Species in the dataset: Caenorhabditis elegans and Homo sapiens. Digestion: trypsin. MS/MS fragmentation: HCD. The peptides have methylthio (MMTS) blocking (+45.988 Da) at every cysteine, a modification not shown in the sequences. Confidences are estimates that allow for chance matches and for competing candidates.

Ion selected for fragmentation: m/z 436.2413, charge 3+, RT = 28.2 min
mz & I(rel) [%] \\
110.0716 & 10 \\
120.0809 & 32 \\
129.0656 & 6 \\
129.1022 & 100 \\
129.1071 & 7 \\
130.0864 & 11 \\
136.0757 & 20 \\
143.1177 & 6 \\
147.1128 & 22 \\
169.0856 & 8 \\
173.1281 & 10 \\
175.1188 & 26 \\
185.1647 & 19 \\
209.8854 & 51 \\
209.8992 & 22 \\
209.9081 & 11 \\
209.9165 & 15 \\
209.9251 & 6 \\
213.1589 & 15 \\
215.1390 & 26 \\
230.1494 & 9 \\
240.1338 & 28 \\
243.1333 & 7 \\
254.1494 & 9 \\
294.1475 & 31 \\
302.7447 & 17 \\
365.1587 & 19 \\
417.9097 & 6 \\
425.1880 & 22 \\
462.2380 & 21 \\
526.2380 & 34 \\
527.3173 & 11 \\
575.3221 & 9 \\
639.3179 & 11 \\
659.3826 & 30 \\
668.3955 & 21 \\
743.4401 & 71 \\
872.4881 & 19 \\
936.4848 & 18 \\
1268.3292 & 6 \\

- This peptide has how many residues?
  11 residues.

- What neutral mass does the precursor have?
  It comes to 1305.702 Da, via (m/z − 1.00728) × 3.

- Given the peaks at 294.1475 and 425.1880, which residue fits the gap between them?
  gap=131.0405; residue=methionine (M); residue mass=131.0405

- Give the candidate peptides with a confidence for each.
    IEKPSLLTMM[Oxidation]K, 95%

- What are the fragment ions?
  y1-H2O (129.1022), y1-NH3 (130.0864), y1 (147.1128), a2 (215.1390), y2-CH4SO (230.1494), b2 (243.1333), y2 (294.1475), y3 (425.1880), y4-CH4SO (462.2380), y4 (526.2380), y5-CH4SO (575.3221), y5 (639.3179), b6 (668.3955), y8-CH4SO (872.4881), y8 (936.4848)

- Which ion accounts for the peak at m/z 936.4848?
  The ion y8 accounts for m/z 936.4848: the last 8 residues (PSLLTMMK), charge 1+.

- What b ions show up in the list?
  b2 and b6.